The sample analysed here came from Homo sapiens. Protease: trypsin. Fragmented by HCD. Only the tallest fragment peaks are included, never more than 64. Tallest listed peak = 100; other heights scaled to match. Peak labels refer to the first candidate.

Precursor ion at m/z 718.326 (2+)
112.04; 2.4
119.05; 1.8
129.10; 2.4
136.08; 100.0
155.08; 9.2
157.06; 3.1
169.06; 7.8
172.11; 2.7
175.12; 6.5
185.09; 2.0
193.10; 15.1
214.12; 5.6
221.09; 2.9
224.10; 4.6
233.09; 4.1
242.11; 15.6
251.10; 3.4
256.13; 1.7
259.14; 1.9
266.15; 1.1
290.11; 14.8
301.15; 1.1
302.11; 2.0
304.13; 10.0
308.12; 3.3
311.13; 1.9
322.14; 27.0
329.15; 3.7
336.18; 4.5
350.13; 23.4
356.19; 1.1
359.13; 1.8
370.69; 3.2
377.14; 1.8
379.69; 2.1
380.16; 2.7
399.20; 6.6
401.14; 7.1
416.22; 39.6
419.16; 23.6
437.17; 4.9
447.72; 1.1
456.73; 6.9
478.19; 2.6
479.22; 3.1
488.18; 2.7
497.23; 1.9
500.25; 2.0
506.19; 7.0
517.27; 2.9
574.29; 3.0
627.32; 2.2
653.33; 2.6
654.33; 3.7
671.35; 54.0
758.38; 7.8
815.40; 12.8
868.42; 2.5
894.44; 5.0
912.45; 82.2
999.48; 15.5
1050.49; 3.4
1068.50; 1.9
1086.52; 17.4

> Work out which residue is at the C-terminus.
R, arginine.

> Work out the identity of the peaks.
175.12 → y1 +R
416.22 → y4 +PGS
517.27 → y5 +T
574.29 → y6 +G
671.35 → y7 +P
336.18 → y7^2+
758.38 → y8 +S
379.69 → y8^2+
815.40 → y9 +G
912.45 → y10 +P
456.73 → y10^2+
999.48 → y11 +S
500.25 → y11^2+
1086.52 → y12 +S
350.13 → b3 +[Acetyl]-SGY
437.17 → b4 +S
399.20 → y4-17
653.33 → y7-18
370.69 → y8-18^2+
894.44 → y10-18
447.72 → y10-18^2+
1068.50 → y12-18
169.06 → b2-18
419.16 → b4-18
506.19 → b5-18
322.14 → a3
155.08 → internal PG
185.09 → internal SP
193.10 → internal GY-28
221.09 → internal GY
224.10 → internal SPG-18
233.09 → internal YS-18
242.11 → internal SPG
251.10 → internal YS
256.13 → internal PGT
290.11 → internal GYS-18
308.12 → internal GYS
329.15 → internal SSPG
497.23 → internal PGSPGT
136.08 → Y immonium

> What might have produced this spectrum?
[Acetyl]-SGYSSPGSPGTPGSR, probability 0.99

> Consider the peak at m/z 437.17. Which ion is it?
What appears at m/z 437.17 is b4, namely the first 4 residues (SGYS), charge 1+.

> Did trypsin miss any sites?
Count: 0.